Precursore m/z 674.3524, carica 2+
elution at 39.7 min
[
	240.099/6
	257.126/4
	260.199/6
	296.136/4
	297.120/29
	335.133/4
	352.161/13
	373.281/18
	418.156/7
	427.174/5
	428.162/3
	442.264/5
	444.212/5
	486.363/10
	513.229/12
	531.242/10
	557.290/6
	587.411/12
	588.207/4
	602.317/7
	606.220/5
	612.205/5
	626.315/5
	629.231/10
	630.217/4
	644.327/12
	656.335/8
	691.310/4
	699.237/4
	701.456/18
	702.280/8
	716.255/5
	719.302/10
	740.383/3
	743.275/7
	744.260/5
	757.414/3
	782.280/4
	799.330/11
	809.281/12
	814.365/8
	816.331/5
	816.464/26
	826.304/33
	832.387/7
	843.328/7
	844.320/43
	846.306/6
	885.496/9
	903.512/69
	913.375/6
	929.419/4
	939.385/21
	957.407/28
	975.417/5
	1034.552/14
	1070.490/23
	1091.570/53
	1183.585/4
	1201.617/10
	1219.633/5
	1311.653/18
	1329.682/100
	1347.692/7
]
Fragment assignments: 260.199 y2, 373.281 y3, 486.363 y4, 587.411 y5, 701.456 y6, 903.512 y8, 1034.552 y9, 1091.570 y10, 1219.633 y11, 257.126 b2, 975.417 b9, 885.496 y8-H2O, 1201.617 y11-H2O, 240.099 b2-NH3, 296.136 b3-H2O, 297.120 b3-NH3, 427.174 b4-H2O, 428.162 b4-NH3, 629.231 b6-H2O, 630.217 b6-NH3, 743.275 b7-H2O, 744.260 b7-NH3, 844.320 b8-H2O, 957.407 b9-H2O, 1070.490 b10-H2O, 1183.585 b11-H2O, 1347.692 parent, 418.156 internal SDNT, 442.264 internal NTII
Suggested sequence: QQGMSDNTIIIK
How sure: 0.99
Next best: -
Modified residues: none; Molecular formula: C56H98N16O20S; Bonds covered: 9 of 11

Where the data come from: Digestion protease: trypsin. The mass spectrometer was timsTOF Pro.